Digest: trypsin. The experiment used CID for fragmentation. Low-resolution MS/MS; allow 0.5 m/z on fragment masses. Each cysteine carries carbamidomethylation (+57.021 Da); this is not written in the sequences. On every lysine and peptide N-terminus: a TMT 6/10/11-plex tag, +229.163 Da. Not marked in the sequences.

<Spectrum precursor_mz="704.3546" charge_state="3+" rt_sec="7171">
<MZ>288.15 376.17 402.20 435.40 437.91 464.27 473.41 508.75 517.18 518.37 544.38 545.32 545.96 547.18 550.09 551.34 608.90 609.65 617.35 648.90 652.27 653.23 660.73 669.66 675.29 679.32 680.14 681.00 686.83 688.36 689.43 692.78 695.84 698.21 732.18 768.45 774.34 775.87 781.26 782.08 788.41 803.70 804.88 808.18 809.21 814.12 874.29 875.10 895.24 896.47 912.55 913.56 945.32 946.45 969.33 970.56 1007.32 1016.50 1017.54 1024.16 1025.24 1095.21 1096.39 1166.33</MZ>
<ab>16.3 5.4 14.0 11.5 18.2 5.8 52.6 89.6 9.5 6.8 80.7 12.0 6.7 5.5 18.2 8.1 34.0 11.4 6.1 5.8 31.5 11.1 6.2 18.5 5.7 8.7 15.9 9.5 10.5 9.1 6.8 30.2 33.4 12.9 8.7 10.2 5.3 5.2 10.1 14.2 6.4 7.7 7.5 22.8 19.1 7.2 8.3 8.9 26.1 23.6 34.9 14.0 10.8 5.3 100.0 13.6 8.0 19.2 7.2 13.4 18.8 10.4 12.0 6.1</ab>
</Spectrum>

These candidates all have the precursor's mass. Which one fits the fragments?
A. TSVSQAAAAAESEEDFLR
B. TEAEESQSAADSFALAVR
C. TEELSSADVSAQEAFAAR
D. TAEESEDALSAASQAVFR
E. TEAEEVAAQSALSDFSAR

A, sequence TSVSQAAAAAESEEDFLR. How many b and y ions does each candidate match? 15 for A, 1 for B, 1 for C, 2 for D and 1 for E.

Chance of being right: 0.99
Assigned peaks: y2 at 288.15; y4 at 550.09; y5 at 679.32; y6 at 808.18; y7 at 895.24; y8 at 1024.16; y9 at 1095.21; y10 at 1166.33; b3 at 517.18; b5 at 732.18; b7 at 874.29; b8 at 945.32; b9 at 1016.50; b9(2+) at 508.75; b10(2+) at 544.38; b11(2+) at 608.90; b12(2+) at 652.27; b14(2+) at 781.26; b16(2+) at 912.55; b17(2+) at 969.33; y8-NH3 at 1007.32; precursor-H2O(3+) at 698.21; b8 isotope at 946.45; b9 isotope at 1017.54